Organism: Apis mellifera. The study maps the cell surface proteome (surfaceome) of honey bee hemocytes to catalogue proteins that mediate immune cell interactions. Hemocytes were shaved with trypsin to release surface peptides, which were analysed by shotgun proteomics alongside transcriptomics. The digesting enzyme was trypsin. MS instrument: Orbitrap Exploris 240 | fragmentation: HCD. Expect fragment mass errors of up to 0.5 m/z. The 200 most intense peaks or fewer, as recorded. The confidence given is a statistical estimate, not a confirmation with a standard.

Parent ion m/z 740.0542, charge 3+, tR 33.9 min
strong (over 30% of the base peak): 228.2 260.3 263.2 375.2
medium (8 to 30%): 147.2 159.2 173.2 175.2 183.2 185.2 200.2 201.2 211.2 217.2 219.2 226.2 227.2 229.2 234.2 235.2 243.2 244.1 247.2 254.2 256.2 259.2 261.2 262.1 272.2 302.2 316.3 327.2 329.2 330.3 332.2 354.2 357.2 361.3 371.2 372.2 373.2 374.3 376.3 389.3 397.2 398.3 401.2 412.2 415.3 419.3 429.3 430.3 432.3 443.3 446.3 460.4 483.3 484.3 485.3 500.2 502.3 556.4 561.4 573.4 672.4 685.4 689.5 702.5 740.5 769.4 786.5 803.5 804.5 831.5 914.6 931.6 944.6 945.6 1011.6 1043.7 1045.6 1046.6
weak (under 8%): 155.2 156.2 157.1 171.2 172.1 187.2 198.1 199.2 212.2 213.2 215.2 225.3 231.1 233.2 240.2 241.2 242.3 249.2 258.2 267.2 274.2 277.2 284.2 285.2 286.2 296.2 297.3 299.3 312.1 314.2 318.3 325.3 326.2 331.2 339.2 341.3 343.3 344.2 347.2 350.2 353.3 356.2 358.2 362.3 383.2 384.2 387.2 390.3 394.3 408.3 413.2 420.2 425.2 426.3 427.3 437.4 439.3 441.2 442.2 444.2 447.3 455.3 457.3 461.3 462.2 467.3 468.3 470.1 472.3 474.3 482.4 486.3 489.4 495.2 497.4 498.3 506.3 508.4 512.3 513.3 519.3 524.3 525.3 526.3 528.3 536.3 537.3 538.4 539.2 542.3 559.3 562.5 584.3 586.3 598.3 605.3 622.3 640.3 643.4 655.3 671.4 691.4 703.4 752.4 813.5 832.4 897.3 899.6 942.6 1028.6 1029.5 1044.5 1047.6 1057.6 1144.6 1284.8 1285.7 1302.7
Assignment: INFVASGNLGTVNQNQTAEIK
Probability: 99%
Modifications: none
Calculated mass: 2217.1390 Da
Error: +0.8 ppm
Explained intensity: 23%
Backbone bonds with an ion: 13 of 20
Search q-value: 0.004
From protein: Zinc finger RNA-binding protein isoform X1 (552046, A0A7M7GMW9)
Location: 370-390
Taxon: Apis mellifera
Precursor neutral mass: 2217.141 Da
Fragment assignments:
147.2: y1
200.2: a2
211.2: b2-NH3
228.2: b2
260.3: y2
375.2: b3
376.3: b3 iso1
389.3: y3
460.4: y4
461.3: y4 iso1
474.3: b4
561.4: y5
562.5: y5 iso1
672.4: b7-NH3 or y6-NH3
689.5: y6
786.5: b8-NH3 or y7-NH3
803.5: y7 or b8
914.6: y8-NH3
931.6: y8
1045.6: y9
1046.6: y9 iso1
1144.6: y10
1302.7: y12